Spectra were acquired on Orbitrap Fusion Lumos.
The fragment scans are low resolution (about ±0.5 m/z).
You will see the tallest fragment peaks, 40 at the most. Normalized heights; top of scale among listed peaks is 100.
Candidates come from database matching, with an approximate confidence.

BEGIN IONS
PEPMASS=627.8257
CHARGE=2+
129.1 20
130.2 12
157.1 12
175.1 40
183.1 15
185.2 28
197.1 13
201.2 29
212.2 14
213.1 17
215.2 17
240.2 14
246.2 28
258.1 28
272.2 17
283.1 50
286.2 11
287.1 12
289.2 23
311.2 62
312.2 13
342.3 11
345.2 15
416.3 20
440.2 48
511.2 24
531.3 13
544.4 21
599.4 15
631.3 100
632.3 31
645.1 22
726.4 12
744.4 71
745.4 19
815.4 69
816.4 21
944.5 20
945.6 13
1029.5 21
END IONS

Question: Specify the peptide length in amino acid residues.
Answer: Residue count: 13.

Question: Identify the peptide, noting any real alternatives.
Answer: [Ammonia-loss]-QAGAEALSQAVAR, 0.99

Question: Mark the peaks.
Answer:
157.1,y1-18
175.1,y1
183.1,b2
212.2,a3
240.2,b3
246.2,y2
283.1,a4
311.2,b4
345.2,y3
416.3,y4
440.2,b5
511.2,b6
544.4,y5
631.3,y6
632.3,y6+i
726.4,y7-18
744.4,y7
745.4,y7+i
815.4,y8
816.4,y8+i
944.5,y9
945.6,y9+i

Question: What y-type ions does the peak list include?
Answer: y1, y2, y3, y4, y5, y6, y7, y8 and y9.

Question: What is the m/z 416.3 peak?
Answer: Identity of m/z 416.3: y4 - the last 4 residues (AVAR), charge 1+.

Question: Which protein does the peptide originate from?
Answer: Stalled ribosome sensor GCN1 (Gcn1, E9PVA8), residues 1177 to 1189.